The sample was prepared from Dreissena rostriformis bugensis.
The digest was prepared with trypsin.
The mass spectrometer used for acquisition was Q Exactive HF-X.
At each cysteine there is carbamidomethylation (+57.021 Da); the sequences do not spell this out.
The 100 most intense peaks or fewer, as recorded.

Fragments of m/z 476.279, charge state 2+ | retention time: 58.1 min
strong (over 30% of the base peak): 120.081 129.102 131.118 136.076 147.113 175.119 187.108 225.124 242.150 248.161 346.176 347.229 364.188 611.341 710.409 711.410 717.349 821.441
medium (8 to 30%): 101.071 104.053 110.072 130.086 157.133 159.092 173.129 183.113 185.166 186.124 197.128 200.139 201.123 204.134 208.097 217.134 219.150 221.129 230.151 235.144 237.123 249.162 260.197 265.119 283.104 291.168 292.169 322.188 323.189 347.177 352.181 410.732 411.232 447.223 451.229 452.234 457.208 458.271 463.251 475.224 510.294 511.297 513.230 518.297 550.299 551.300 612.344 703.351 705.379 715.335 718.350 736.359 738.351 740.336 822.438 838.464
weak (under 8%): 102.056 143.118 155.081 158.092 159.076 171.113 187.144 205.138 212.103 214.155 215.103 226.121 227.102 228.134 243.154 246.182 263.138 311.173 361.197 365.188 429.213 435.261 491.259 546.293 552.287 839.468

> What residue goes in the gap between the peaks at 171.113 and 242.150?
For a gap of 71.037, the match is alanine (A), with residue mass 71.037.

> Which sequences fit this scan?
GLAVTYVTK [0.99]

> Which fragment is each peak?
* 129.102 = y1-H2O
* 130.086 = y1-NH3
* 136.076 = Y immonium
* 143.118 = a2
* 147.113 = y1
* 171.113 = b2
* 214.155 = a3
* 230.151 = y2-H2O
* 242.150 = b3
* 243.154 = b3 13C
* 248.161 = y2
* 249.162 = y2 13C
* 346.176 = int(VTY-H2O)
* 347.177 = int(VTY-H2O) 13C
* 347.229 = y3
* 364.188 = int(VTY)
* 365.188 = int(VTY) 13C
* 510.294 = y4
* 511.297 = y4 13C
* 611.341 = y5
* 612.344 = y5 13C
* 710.409 = y6
* 711.410 = y6 13C

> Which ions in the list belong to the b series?
b2 and b3.

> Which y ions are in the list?
y1, y2, y3, y4, y5 and y6.